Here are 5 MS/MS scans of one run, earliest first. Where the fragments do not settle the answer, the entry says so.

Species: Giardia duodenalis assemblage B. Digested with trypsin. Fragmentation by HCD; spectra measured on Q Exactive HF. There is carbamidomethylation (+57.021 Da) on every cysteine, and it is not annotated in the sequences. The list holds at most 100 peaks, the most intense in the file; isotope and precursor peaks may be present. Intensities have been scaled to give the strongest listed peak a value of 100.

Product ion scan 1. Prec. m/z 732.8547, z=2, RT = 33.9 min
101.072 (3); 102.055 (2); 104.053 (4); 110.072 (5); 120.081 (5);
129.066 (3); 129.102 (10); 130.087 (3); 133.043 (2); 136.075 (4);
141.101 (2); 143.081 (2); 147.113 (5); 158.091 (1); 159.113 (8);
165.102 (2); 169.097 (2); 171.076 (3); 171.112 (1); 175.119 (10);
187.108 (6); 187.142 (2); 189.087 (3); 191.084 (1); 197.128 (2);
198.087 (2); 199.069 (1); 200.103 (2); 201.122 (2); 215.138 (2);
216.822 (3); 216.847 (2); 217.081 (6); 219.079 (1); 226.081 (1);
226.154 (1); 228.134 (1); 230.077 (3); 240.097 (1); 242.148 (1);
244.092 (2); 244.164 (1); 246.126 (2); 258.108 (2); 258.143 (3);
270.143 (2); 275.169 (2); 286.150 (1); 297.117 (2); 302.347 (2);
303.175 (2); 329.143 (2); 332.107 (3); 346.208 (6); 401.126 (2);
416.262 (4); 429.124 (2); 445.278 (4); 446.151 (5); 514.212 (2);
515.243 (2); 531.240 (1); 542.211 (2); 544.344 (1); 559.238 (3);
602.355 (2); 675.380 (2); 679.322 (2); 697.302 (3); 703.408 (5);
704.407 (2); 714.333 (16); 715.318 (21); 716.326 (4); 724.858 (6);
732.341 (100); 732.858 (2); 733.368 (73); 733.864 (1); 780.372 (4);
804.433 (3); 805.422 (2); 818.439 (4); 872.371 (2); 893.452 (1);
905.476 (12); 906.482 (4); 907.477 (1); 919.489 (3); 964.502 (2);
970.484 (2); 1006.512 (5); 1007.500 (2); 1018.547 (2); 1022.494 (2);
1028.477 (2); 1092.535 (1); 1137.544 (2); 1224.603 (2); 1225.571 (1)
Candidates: {"TDDNITEMVVAQK isolated at M+1": 0.99}
Chemical formula: C60H102N16O24S; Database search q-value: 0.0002
Assigned peaks: y8 at 905.476, y1-18 at 129.102, y3 at 346.208, b2 at 217.081, y1 at 147.113, b4 at 446.151, M immonium at 104.053, y4 at 445.278, y8 isotope at 906.482, y2-17 at 258.143, a2 at 189.087, b5 at 559.238, y7 at 804.433, Q immonium at 101.072, y1-17 at 130.087, b3 at 332.107, y6 at 675.380, y2 at 275.169, E immonium at 102.055, b5-17 at 542.211, b4-17 at 429.124, y9 at 1018.547, a5 at 531.240, y5 at 544.344, y8 2nd isotope at 907.477, b2-18 at 199.069

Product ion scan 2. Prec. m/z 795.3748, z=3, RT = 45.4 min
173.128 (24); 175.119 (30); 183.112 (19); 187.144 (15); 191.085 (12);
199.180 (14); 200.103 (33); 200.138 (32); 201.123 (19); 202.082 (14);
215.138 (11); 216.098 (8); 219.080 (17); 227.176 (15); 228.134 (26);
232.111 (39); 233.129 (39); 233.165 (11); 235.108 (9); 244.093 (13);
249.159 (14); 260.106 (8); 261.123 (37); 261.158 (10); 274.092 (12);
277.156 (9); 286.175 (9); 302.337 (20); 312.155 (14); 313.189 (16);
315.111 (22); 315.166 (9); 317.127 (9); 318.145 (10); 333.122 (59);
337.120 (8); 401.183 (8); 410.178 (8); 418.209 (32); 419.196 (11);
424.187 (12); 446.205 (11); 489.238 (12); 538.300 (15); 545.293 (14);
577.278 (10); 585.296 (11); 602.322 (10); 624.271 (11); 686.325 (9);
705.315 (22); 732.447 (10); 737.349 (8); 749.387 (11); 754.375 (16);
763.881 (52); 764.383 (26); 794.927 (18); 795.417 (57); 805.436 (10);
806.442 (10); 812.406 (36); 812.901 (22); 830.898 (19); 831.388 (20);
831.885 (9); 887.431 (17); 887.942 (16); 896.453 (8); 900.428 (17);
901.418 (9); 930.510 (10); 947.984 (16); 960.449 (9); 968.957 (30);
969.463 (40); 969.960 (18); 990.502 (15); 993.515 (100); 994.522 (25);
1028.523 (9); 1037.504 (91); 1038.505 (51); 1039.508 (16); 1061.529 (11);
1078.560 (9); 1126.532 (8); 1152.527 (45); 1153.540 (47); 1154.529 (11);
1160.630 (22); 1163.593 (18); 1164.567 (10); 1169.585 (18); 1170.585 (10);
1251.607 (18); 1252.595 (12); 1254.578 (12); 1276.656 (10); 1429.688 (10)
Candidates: {"MSNIYITN[Deamidated]GHVDPWSELSYR isolated at M+1": 0.60, "MSNIYITNGHVDPWSELSYR isolated at M+2": 0.30}
Assigned peaks for the leading candidate: y8 at 1037.504, b3 at 333.122, y8 isotope at 1038.505, y9 isotope at 1153.540, y9 at 1152.527, y16^2 at 969.463, a4 at 418.209, y1 at 175.119, b3-18 at 315.111, b6-17 at 705.315, y14^2 at 831.388, y10 at 1251.607, y16^2 isotope at 969.960, b2 at 219.080, y6 at 754.375, y8 2nd isotope at 1039.508, y4 at 538.300, VDP internal at 312.155, a2 at 191.085, b4 at 446.205, SNI internal at 315.166, y16-18^2 at 960.449, y11-17^2 at 686.325, y14^2 isotope at 831.885, y6-17 at 737.349, y19^2 at 1126.532

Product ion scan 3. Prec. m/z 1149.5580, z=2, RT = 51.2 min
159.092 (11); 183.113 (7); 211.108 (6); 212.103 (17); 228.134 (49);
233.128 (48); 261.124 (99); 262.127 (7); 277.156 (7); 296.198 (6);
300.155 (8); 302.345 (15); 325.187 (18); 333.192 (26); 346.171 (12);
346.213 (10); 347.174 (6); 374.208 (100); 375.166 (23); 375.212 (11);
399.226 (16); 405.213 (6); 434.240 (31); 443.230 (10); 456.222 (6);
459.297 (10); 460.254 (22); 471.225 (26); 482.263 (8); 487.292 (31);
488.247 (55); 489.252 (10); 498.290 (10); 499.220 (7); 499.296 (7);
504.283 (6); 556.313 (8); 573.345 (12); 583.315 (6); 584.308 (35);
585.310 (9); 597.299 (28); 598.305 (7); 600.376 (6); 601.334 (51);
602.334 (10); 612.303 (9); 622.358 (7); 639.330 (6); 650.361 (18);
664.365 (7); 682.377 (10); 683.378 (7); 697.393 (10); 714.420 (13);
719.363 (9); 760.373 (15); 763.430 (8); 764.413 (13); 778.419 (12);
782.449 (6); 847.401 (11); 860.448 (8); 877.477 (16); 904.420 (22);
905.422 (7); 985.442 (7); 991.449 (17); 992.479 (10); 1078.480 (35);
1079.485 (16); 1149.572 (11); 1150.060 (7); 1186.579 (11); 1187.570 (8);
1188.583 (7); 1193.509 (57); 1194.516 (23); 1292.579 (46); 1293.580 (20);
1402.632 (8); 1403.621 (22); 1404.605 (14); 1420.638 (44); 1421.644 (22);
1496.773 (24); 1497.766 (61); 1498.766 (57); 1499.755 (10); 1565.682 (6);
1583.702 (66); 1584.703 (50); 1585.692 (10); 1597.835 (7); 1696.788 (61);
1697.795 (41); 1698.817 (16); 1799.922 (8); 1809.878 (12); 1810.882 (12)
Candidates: {"INPYILYQVDSSGSYYTWK isolated at M+1": 0.99}
Chemical formula: C109H153N23O32; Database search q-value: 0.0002
Assigned peaks: PYI internal at 374.208, PY internal at 261.124, y13 at 1583.702, y14 at 1696.788, y10 at 1193.509, b4 at 488.247, b5 at 601.334, y13 isotope at 1584.703, b2 at 228.134, PY-28 internal at 233.128, y11 at 1292.579, y12 at 1420.638, y14 isotope at 1697.795, y9 at 1078.480, b5-17 at 584.308, y3 at 434.240, PYIL internal at 487.292, y4 at 597.299, b4-17 at 471.225, y2 at 333.192, y10 isotope at 1194.516, NPY internal at 375.166, y7 at 904.420, a4 at 460.254, y12-17 at 1403.621, y12 isotope at 1421.644, y11 isotope at 1293.580, b3 at 325.187, y8 at 991.449, NP internal at 212.103, b7 at 877.477, y9 isotope at 1079.485, y5 at 760.373, b6 at 714.420, y15 isotope at 1810.882, y15 at 1809.878, PYILYQ internal at 778.419, W immonium at 159.092, PYI internal isotope at 375.212, y6 at 847.401, b6-17 at 697.393, b5 isotope at 602.334, b4 isotope at 489.252, b5-17 isotope at 585.310, y12-18 at 1402.632, b7-17 at 860.448, PY internal isotope at 262.127, YI internal at 277.156, y7 isotope at 905.422, y4 isotope at 598.305, b2-17 at 211.108, LYQV internal at 504.283, y13-18 at 1565.682, LYQ internal at 405.213

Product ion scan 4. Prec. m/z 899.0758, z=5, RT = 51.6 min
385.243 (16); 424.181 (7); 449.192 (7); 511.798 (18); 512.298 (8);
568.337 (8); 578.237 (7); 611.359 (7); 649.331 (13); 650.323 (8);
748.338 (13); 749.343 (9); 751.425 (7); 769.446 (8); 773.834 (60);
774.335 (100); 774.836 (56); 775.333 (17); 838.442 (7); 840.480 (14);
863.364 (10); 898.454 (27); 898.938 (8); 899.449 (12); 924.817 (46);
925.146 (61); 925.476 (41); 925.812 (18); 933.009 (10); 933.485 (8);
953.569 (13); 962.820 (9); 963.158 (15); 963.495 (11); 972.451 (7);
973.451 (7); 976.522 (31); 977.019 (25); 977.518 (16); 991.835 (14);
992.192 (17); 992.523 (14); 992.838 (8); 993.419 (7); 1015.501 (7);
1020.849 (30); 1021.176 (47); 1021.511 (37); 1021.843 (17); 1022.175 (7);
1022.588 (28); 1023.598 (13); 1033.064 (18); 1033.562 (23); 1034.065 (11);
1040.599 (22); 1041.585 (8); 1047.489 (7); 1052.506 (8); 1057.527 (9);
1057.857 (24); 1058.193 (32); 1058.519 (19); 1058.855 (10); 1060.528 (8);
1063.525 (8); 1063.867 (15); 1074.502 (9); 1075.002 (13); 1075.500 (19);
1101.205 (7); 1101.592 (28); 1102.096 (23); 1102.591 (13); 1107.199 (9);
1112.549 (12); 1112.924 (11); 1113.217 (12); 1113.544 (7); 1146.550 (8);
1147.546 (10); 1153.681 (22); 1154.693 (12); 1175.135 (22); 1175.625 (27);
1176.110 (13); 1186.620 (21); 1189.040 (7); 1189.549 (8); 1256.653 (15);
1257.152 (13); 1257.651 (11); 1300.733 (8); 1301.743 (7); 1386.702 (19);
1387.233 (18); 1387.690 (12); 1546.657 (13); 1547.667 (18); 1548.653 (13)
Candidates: {"SAILKPETISLFQSSNPYYFHLSSSNLNQPLQVRPNIER isolated at M+3": 0.85, "SAILKPETISLFQSSN[Deamidated]PYYFHLSSSNLNQPLQVRPNIER isolated at M+2": 0.15}
Chemical formula: C202H315N55O61; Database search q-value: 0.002
Assigned peaks for the leading candidate: y23^3 isotope at 925.146, y26^3 isotope at 1021.176, y23^3 at 924.817, y23^3 2nd isotope at 925.476, y26^3 2nd isotope at 1021.511, y17^2 at 976.522, y26^3 at 1020.849, y19^2 at 1101.592, b10-18 at 1022.588, y17^2 isotope at 977.019, y18^2 isotope at 1033.562, y19^2 isotope at 1102.096, b11 at 1153.681, y20^2 at 1175.135, b10 at 1040.599, y23^2 at 1386.702, b10-18^2 at 511.798, y18^2 at 1033.064, y23^3 3rd isotope at 925.812, y26^3 3rd isotope at 1021.843, b4 at 385.243, y17^2 2nd isotope at 977.518, y24^3 isotope at 963.158, y21^2 at 1256.653, y27^3 isotope at 1063.867, y25^3 at 991.835, b8 at 840.480, y19^2 2nd isotope at 1102.591, y21^2 isotope at 1257.152, b10-18 isotope at 1023.598, b9 at 953.569, y28^3 at 1112.549, b11 isotope at 1154.693, y21^2 2nd isotope at 1257.651, y24^3 2nd isotope at 963.495, y18^2 2nd isotope at 1034.065, y16^2 at 933.009, y24^3 at 962.820, b10-18^2 isotope at 512.298, b12 at 1300.733, y27^3 at 1063.525, b25^3 at 933.485, b11-18^2 at 568.337, b12 isotope at 1301.743, y10^2 at 611.359

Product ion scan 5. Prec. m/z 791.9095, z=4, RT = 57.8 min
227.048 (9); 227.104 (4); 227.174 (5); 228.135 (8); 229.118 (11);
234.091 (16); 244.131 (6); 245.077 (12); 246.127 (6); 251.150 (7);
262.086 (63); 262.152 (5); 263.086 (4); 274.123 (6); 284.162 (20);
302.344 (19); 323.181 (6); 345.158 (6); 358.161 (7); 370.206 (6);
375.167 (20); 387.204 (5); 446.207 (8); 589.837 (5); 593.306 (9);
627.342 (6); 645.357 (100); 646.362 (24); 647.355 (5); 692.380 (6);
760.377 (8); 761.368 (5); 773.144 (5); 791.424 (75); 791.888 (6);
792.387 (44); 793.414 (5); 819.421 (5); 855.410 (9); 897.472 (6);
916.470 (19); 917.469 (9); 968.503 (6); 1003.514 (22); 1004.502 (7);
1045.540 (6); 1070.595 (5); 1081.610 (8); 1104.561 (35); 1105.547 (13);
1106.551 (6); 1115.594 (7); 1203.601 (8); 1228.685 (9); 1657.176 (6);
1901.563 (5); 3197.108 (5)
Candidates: {"TCLAMALAGRPSLFLLDEVTSGVDPGSKEK isolated at M+2": 0.90}
Chemical formula: C137H228N36O45S2; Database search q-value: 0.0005
Assigned peaks: y6 at 645.357, b2 at 262.086, y11 at 1104.561, y6 isotope at 646.362, y10 at 1003.514, b3 at 375.167, y9 at 916.470, a2 at 234.091, DE internal at 245.077, LD internal at 229.118, y9 isotope at 917.469, y12-18^2 at 593.306, b4 at 446.207, y12 at 1203.601, y7 at 760.377, LDE internal at 358.161, SGV internal at 244.131, y6^2 at 323.181, CLA internal at 345.158, y6-18 at 627.342, CL-28 internal at 246.127, CL internal at 274.123, b10 at 1045.540, PGSK internal at 370.206, LAMA internal at 387.204, b7 at 761.368, LL internal at 227.174